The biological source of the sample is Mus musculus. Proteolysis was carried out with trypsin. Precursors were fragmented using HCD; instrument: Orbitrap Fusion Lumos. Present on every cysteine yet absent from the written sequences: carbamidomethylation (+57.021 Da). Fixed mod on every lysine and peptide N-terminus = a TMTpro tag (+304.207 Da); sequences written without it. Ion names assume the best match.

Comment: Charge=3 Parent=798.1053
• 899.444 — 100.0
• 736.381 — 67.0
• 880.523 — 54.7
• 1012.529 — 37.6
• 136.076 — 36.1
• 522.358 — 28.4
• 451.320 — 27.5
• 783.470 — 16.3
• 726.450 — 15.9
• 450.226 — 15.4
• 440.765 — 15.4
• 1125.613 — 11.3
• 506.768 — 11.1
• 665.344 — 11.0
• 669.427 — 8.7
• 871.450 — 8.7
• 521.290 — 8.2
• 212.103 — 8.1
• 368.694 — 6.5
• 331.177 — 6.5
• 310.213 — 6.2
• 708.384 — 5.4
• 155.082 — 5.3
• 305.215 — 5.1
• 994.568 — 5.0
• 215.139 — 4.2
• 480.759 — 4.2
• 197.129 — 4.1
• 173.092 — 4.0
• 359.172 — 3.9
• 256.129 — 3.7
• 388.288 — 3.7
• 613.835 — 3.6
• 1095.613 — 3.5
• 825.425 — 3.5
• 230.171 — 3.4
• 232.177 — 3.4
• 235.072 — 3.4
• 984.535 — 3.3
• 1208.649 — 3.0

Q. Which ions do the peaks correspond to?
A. 451.320 -> y1, 522.358 -> y2, 669.427 -> y3, 726.450 -> y4, 783.470 -> y5, 880.523 -> y6, 440.765 -> y6^2, 994.568 -> y7, 1095.613 -> y8, 521.290 -> b2, 665.344 -> b4, 736.381 -> b5, 899.444 -> b6, 1012.529 -> b7, 1125.613 -> b8, 1208.649 -> b9-18, 708.384 -> a5, 871.450 -> a6, 984.535 -> a7, 155.082 -> internal PG, 173.092 -> internal TA, 197.129 -> internal LT-18, 212.103 -> internal NP, 215.139 -> internal LT, 359.172 -> internal PGGF, 136.076 -> Y immonium, 305.215 -> intact tag

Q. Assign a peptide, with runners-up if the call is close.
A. TDSGAYILTATNPGGFAK (prob. 99%)

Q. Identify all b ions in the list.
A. b2, b4, b5, b6, b7 and b8.

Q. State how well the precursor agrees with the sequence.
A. The theoretical value, m/z 798.1050, yields a relative error of +0.4 ppm.

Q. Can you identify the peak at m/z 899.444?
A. Peak at m/z 899.444, assigned b6: the first 6 residues (TDSGAY), charge 1+.